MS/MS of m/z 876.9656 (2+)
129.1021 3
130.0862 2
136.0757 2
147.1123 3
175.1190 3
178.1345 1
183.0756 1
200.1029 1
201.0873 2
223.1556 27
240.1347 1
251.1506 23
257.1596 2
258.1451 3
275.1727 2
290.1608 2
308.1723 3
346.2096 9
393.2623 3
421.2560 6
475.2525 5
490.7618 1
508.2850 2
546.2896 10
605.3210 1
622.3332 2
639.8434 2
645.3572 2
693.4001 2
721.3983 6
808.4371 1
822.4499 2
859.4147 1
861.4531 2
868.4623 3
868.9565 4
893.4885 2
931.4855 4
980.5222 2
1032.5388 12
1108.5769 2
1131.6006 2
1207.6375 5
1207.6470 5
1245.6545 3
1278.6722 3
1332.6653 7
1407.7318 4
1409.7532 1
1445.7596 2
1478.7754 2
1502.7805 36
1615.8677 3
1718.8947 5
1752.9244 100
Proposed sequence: HIGLSNVTASQVAEAQK [secure]
Mods: none | Chemical formula: C74H125N23O26 | Calculated mass: 1751.9166 Da | Intensity explained: 93% | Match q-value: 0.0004 | Observed mass: 1751.917 Da | Order not fixed by the main ion series: none
Interpreted peaks:
precursor 1752.9244
y15 1502.7805
a2 223.1556
b2 251.1506
y10 1032.5388
y5 546.2896
y3 346.2096
y13 1332.6653
b7 721.3983
b4 421.2560
b12 1207.6470
y4 475.2525
precursor-NH3++ isotope 868.9565
b14 1407.7318
y9 931.4855
y1 147.1123
precursor-NH3++ 868.4623
b13 1278.6722
a4 393.2623
b3 308.1723
y12 1245.6545
y2-NH3 258.1451
y16 1615.8677
y1-H2O 129.1021
b11 1108.5769
b15 1478.7754
y6 645.3572
y2 275.1727
b6 622.3332
b13++ 639.8434
y14 1445.7596
b3-H2O 290.1608
b9 893.4885
b5 508.2850
y2-H2O 257.1596
y11 1131.6006
y1-NH3 130.0862
b8 822.4499
internal AE 201.0873
b10 980.5222
b10++ 490.7618
internal AQ 200.1029
internal AE-H2O 183.0756
y16++ 808.4371

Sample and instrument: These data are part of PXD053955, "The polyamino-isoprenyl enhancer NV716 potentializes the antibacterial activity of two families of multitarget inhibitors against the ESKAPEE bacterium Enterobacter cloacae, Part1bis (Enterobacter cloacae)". The sample was sourced from Enterobacter cloacae. The sample: strain: ATCC 23355; material: cell lysate; extract: streptavidin enrichment of click-labelled proteins. The protease used was trypsin. MS instrument: Q Exactive Plus. Peaks come from MaxQuant's processed lists, in which most multiply charged fragments are given as 1+.